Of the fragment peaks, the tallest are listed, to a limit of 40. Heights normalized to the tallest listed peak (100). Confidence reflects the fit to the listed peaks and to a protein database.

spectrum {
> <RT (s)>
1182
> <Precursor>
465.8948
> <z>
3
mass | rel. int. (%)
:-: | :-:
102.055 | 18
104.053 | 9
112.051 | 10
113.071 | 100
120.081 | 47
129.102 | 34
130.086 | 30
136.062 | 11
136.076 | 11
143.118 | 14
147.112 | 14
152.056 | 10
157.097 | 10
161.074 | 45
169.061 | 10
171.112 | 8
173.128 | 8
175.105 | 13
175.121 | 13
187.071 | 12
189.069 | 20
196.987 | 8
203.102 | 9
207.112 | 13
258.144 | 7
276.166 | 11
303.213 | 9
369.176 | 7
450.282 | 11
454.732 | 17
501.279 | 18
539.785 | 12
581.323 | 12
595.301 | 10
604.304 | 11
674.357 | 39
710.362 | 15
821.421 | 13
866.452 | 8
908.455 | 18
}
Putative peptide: GMEGLSFGANERK (confidence 0.99)
Chemical formula: C58H94N18O20S
Cleavages seen: 7 of 12
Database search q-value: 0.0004
From protein: Acyl-CoA dehydrogenase, short-chain specific (CCNA_01412, A0A0H3C6G8)
Location: 189-201
Observed mass: 1394.663 Da
Matched peaks: 147.112 y1, 303.213 y2, 674.357 y6, 821.421 y7, 908.455 y8, 454.732 y8++, 539.785 y10++, 604.304 y11++, 189.069 b2, 129.102 y1-H2O, 130.086 y1-NH3, 595.301 y11-H2O++, 161.074 a2, 143.118 int. GL-CO, 169.061 int. EG-H2O, 171.112 int. GL, 187.071 int. EG, 258.144 int. GLS, 102.055 E immonium, 104.053 M immonium, 120.081 F immonium

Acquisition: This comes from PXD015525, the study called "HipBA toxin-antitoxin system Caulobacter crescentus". Source species: Caulobacter vibrioides NA1000. Sample conditions: strain: NA1000; material: cells; genotype: wild type; time: exponential phase; medium: PYE; extract: SCX fraction, IMAC phosphopeptide enrichment. Enzymatic digestion was performed using trypsin. Fragmentation by HCD; spectra measured on Q Exactive.